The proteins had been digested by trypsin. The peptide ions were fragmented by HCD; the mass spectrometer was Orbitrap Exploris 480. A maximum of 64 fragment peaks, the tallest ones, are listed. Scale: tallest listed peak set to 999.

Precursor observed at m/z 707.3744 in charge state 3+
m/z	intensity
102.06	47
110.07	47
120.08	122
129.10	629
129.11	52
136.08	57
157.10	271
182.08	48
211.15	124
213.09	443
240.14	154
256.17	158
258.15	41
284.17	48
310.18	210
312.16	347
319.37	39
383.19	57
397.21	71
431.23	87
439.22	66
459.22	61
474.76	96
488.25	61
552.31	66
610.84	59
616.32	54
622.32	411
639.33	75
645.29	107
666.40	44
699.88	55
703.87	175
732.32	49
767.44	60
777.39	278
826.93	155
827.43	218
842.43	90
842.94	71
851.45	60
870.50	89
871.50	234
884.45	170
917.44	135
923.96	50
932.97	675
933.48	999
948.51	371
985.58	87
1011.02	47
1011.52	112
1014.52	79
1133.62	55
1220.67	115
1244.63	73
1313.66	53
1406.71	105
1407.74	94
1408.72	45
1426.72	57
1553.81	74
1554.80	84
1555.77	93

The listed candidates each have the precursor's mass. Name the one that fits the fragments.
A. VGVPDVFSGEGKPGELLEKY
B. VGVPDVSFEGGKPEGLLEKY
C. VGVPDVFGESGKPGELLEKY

C
Compare the matched b and y ions: 18 for A, 16 for B and 20 for C.

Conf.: high
Ion assignments:
| m/z | ion |
|---|---|
| 182.08 | y(1) |
| 310.18 | y(2) |
| 439.22 | y(3) |
| 552.31 | y(4) |
| 851.45 | y(7) |
| 948.51 | y(8) |
| 474.76 | y(8)++ |
| 1133.62 | y(10) |
| 1220.67 | y(11) |
| 610.84 | y(11)++ |
| 1406.71 | y(13) |
| 703.87 | y(13)++ |
| 1553.81 | y(14) |
| 777.39 | y(14)++ |
| 826.93 | y(15)++ |
| 884.45 | y(16)++ |
| 932.97 | y(17)++ |
| 622.32 | y(17)+++ |
| 1011.02 | y(19)++ |
| 157.10 | b(2) |
| 256.17 | b(3) |
| 923.96 | y(17)-H2O++ |
| 129.10 | a(2) |
| 213.09 | internal PD |
| 240.14 | internal EK-H2O |
| 258.15 | internal EK |
| 312.16 | internal VPD |
| 397.21 | internal PGEL |
| 459.22 | internal PDVF |
| 639.33 | internal PGELLE |
| 645.29 | internal PDVFGE |
| 102.06 | E immonium |
| 120.08 | F immonium |
| 136.08 | Y immonium |
| 827.43 | y(15)++ isotope |
| 933.48 | y(17)++ isotope |